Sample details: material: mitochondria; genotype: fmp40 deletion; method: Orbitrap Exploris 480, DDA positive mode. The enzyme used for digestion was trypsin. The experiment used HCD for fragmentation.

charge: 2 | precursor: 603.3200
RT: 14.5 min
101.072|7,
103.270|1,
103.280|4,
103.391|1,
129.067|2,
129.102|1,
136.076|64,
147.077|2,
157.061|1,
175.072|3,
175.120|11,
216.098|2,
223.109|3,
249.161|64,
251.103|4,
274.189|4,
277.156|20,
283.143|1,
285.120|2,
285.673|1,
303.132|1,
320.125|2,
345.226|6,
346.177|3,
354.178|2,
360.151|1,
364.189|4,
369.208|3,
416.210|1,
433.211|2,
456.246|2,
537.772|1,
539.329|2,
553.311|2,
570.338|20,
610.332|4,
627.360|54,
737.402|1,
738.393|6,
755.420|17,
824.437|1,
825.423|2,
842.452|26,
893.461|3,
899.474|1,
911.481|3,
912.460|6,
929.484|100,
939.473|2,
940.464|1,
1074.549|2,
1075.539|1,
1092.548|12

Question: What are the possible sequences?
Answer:
1. LYSSQGPQAVR - 99%

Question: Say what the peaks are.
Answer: 101.072 = immonium Q; 136.076 = immonium Y; 147.077 = internal SS-CO; 157.061 = internal SS-H2O; 175.072 = internal SS; 175.120 = y1; 216.098 = internal SQ; 223.109 = internal YS-CO; 249.161 = a2; 251.103 = internal YS; 274.189 = y2; 277.156 = b2; 283.143 = internal QGP; 285.120 = internal SSQ-H2O; 285.673 = y5++; 303.132 = internal SSQ; 345.226 = y3; 346.177 = b3-H2O; 354.178 = internal GPQA; 360.151 = internal SSQG; 364.189 = b3; 433.211 = b4-H2O; 537.772 = y10-H2O++; 553.311 = y5-NH3; 570.338 = y5; 610.332 = y6-NH3; 627.360 = y6; 738.393 = y7-NH3; 755.420 = y7; 824.437 = y8-H2O; 825.423 = y8-NH3; 842.452 = y8; 911.481 = y9-H2O; 912.460 = y9-NH3; 929.484 = y9; 1092.548 = y10

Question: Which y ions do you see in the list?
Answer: y1, y2, y3, y5, y6, y7, y8, y9 and y10.